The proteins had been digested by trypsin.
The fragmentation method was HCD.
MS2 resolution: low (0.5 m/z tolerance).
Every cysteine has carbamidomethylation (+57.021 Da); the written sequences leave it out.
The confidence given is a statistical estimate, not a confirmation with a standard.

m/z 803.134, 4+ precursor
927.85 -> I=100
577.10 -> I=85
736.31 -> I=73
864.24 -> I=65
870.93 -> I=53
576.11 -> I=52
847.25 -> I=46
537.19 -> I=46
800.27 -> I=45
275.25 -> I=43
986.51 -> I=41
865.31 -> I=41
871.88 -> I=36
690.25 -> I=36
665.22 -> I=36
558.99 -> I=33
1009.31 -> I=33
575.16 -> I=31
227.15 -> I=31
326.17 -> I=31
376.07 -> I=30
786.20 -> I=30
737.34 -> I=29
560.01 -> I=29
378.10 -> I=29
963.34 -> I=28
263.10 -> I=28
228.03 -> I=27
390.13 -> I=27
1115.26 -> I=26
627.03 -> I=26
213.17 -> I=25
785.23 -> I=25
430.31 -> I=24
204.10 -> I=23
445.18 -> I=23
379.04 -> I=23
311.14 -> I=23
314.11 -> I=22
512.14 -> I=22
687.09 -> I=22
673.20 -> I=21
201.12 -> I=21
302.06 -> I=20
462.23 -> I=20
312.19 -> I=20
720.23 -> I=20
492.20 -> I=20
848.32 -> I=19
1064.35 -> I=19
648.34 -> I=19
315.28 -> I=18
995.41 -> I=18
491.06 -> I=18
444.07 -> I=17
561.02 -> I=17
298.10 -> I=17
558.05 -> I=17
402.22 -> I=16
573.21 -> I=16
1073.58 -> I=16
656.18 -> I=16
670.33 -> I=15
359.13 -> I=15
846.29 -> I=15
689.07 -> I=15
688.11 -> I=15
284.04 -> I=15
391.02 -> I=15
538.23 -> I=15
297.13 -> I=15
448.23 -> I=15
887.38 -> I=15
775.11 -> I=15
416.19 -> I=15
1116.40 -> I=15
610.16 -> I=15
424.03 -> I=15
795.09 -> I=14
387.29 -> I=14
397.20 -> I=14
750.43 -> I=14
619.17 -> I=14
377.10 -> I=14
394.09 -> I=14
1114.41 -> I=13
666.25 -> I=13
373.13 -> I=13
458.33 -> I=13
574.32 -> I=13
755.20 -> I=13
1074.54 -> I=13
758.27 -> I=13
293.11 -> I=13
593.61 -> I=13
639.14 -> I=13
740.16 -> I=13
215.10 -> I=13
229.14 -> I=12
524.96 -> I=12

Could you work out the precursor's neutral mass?
Applying (m/z − 1.00728) × 4 yields 3208.507 Da.

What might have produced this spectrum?
YEHEQIWKPEVADDLYETVQAQFDAGK 0.99

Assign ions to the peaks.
{"y2": 204.10, "y3": 275.25, "y4": 390.13, "y5": 537.19, "y6": 665.22, "y7": 736.31, "y8": 864.24, "y9": 963.34, "b2": 293.11, "b4": 558.99, "b5": 687.09, "b6": 800.27, "b7": 986.51, "b8": 1114.41, "b14^2": 870.93, "b16^2": 1009.31, "b17^2": 1073.58, "b15^2 or y24^3": 927.85, "y5 M+1": 538.23, "y6 M+1": 666.25, "y7 M+1": 737.34, "y8 M+1": 865.31}

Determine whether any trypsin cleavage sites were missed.
Missed cleavages: none.